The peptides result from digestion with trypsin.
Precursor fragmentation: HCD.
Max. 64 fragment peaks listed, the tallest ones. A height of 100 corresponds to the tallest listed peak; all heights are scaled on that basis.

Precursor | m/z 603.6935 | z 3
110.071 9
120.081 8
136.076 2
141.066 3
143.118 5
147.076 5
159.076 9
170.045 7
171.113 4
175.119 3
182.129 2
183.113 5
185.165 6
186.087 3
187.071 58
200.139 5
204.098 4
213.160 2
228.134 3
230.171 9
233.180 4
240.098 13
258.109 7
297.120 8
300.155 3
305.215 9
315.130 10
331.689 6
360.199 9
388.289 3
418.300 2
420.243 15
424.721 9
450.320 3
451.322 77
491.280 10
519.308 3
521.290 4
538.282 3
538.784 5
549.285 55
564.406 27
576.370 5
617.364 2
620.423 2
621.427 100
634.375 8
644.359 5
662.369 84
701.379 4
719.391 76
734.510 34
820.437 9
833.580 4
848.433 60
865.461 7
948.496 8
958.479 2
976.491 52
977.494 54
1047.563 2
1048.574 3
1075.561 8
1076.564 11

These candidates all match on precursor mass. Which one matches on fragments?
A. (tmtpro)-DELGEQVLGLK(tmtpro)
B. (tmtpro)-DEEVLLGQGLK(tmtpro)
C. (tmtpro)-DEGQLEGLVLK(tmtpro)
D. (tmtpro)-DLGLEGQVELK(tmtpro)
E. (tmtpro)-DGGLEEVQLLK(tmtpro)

Choice A ((tmtpro)-DELGEQVLGLK(tmtpro)). Per candidate, the matched b and y ions number 12 for A, 5 for B, 6 for C, 3 for D and 3 for E.

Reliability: 99%
Peak labels: 143.12 internal LG-CO, 159.08 internal GE-CO, 171.11 internal LG, 185.17 internal VL-CO, 187.07 internal GE, 200.14 internal QV-CO, 213.16 internal VL, 228.13 internal QV, 240.10 internal EQ-H2O, 258.11 internal EQ, 297.12 internal GEQ-H2O, 300.16 internal ELG, 305.22 whole tag, 315.13 internal GEQ, 420.24 b1, 451.32 y1, 521.29 a2, 549.29 b2, 564.41 y2, 621.43 y3, 634.38 a3, 644.36 b3-H2O, 662.37 b3, 701.38 b4-H2O, 719.39 b4, 734.51 y4, 820.44 a5, 833.58 y5, 848.43 b5, 948.50 a6, 958.48 b6-H2O, 976.49 b6, 977.49 b6 isotope, 1047.56 a7, 1048.57 a7 isotope, 1075.56 b7